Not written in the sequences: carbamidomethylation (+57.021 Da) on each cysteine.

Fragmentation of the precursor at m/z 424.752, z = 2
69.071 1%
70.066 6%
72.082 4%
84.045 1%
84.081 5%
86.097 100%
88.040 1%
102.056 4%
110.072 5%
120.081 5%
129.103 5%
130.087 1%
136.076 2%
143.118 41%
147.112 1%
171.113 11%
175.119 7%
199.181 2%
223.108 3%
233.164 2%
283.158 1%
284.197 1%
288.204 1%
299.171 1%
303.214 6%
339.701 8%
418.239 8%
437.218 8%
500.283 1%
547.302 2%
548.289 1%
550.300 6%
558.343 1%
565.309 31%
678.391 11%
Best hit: GLIFDRK, 0.99
Mods: none; Formula: C39H65N11O10; Calculated monoisotopic mass: 847.4916 Da; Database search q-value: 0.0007; Protein match: Gamma-butyrobetaine dioxygenase (BBOX1, O75936); Residues: 66-72; Protein's organism: Homo sapiens; Order not fixed by the main ion series: G1-L2
Fragment ions: 84.081 [immonium K-NH3], 86.097 [immonium L/I], 88.040 [immonium D], 120.081 [immonium F], 129.103 [y1-H2O], 130.087 [y1-NH3], 143.118 [a2], 147.112 [y1], 171.113 [b2], 283.158 [y4++], 284.197 [b3], 303.214 [y2], 339.701 [y5++], 418.239 [y3], 547.302 [y4-H2O], 548.289 [y4-NH3], 565.309 [y4], 678.391 [y5]

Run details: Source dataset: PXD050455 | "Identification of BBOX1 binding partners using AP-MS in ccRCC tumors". Taxon: Homo sapiens. Tumor lysates were ultracentrifuged and about 60 mg protein was immunoprecipitated with HA-agarose. Eluates in 8M urea were TCA-precipitated, reduced, alkylated, trypsin-digested and C18-desalted. Technical duplicates were run on Easy nLC 1200 with Q Exactive HF. Recorded for this sample: material: cell-derived xenograft tumor; extract: HA-agarose immunoprecipitate, tryptic digest. Digestion: trypsin. Mass spectrometer Q Exactive HF, fragmentation HCD.